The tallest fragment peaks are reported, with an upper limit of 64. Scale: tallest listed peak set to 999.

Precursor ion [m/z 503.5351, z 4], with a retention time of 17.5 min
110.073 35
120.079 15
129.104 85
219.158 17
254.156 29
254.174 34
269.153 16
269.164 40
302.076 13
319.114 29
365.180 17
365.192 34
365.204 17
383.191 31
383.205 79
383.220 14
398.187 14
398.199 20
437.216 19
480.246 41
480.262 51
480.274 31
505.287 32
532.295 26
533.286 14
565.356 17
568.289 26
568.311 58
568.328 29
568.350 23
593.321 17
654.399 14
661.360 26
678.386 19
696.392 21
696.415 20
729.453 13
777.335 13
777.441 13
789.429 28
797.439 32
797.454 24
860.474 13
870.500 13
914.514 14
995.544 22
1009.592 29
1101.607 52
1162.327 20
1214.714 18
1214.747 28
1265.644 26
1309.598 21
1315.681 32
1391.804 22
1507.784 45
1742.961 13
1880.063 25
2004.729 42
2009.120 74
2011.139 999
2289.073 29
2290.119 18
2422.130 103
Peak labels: 110.073: imm(H), 269.164: y2, 398.199: y3, 480.274: b10²⁺, 505.287: a5, 533.286: b5, 568.311: y5, 678.386: y6-H2O, 696.415: y6, 789.429: b8, 797.454: y7, 870.500: b9-H2O, 1101.607: b12, 1214.714: b13, 1742.961: b18, 1880.063: b19, 2011.139: parent
Peptide: [Gln->pyro-Glu]-QVKGHGAKVAAALTKAVEHL
Estimated confidence: 90%
Mods: cyclisation to pyroglutamate on the N-terminus
Formula: C90H151N27O25
Precursor error: -13.0 ppm
Cleavages seen: 10 of 19
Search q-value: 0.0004
Protein match: Hemoglobin subunit alpha (HBA, P01966)
Position in protein: 55-74
Taxon: Bos taurus
Measured neutral mass: 2010.111 Da
Order not shown by the fragments: Q1-H5, G6-K8, V9-A10, A16-V17

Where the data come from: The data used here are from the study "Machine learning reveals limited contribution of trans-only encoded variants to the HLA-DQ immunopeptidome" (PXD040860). Biological source: Homo sapiens. Recorded for this sample: run type: fraction series; strain: IHW09090; material: HLA-homozygous B lymphoblastoid cells; medium: RPMI with 15% fetal bovine serum and sodium pyruvate; extract: HLA-DQ-bound peptides (SPVL3 antibody affinity eluate); fraction: RP-HPLC fraction 23. The peptides were analyzed without enzymatic digestion. Instrument for these spectra: TripleTOF 5600.